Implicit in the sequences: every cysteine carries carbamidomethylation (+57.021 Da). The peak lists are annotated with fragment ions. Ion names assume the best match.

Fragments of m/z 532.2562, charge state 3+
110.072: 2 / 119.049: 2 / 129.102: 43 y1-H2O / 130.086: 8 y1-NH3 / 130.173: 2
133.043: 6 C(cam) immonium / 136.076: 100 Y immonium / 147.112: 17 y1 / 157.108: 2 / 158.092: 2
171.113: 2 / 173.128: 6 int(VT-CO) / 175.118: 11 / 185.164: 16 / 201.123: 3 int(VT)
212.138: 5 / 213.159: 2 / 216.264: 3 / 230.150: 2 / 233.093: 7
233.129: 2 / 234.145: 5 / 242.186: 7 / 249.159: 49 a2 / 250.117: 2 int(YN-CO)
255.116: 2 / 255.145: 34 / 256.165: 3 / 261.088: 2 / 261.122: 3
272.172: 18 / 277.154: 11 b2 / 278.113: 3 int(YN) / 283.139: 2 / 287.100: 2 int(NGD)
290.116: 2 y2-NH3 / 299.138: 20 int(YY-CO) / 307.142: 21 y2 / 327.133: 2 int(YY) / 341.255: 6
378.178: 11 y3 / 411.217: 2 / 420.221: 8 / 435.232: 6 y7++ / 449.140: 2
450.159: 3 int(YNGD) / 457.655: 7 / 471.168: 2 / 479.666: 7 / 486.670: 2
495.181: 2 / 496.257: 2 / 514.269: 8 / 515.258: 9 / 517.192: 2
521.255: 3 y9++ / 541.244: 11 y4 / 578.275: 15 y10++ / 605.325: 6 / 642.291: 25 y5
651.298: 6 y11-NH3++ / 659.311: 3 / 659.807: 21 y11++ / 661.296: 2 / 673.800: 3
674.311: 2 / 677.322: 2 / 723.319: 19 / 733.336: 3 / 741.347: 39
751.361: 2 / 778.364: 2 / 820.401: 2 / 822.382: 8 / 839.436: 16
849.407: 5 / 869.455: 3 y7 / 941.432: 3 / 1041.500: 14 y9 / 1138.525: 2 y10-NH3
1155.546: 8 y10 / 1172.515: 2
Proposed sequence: IYYNGDKVTYACK (confidence 0.99)
Error: -1.9 ppm
Matched intensity: 57%
Protein: Coagulation factor XIII B chain (F13B, P05160)
Location: 353-365
Organism: Homo sapiens
Neutral mass: 1593.747 Da

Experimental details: Material from Homo sapiens was analysed. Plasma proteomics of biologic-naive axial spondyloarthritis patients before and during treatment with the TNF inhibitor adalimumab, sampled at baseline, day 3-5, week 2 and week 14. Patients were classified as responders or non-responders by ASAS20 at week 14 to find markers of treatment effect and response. Sample details: material: depleted plasma; treatment: adalimumab; clinical group: axial spondyloarthritis, non-responder. The protease used was trypsin. The instrument was Q Exactive HF.